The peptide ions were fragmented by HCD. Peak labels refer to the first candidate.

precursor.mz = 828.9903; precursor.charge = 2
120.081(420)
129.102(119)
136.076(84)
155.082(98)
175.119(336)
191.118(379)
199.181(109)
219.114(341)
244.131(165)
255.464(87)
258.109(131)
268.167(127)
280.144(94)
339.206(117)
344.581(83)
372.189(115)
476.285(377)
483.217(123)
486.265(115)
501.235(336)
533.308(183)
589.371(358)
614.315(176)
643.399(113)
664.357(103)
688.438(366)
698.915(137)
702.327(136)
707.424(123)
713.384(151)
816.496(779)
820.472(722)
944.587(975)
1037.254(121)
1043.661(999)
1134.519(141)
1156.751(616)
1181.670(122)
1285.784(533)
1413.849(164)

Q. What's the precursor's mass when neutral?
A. Take the m/z, subtract 1.00728, multiply what remains by 2, and you get 1655.966 Da.

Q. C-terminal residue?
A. R = arginine.

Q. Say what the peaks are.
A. 175.119: y1 +R | 476.285: y4 +STL | 589.371: y5 +L | 688.438: y6 +V | 816.496: y7 +Q | 944.587: y8 +K | 1043.661: y9 +V | 1156.751: y10 +L | 1285.784: y11 +E | 643.399: y11++ | 1413.849: y12 +Q | 707.424: y12++ | 244.131: b3 +SGV | 372.189: b4 +Q | 501.235: b5 +E | 614.315: b6 +L | 713.384: b7 +V | 698.915: y12-NH3++ | 483.217: b5-H2O | 820.472: precursor-NH3++ | 258.109: int. QE

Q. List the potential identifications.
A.
1. SGVQELVKQVLSTLR [99%]

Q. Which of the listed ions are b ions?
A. b3, b4, b5, b6 and b7.

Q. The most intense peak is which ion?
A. The peak at m/z 1043.661 is assigned to y9, which represents the last 9 residues (VKQVLSTLR), charge 1+.

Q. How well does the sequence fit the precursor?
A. +5.4 ppm, based on a calculated m/z of 828.9858.

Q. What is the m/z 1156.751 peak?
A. The peak at m/z 1156.751 is assigned to y10, which represents the last 10 residues (LVKQVLSTLR), charge 1+.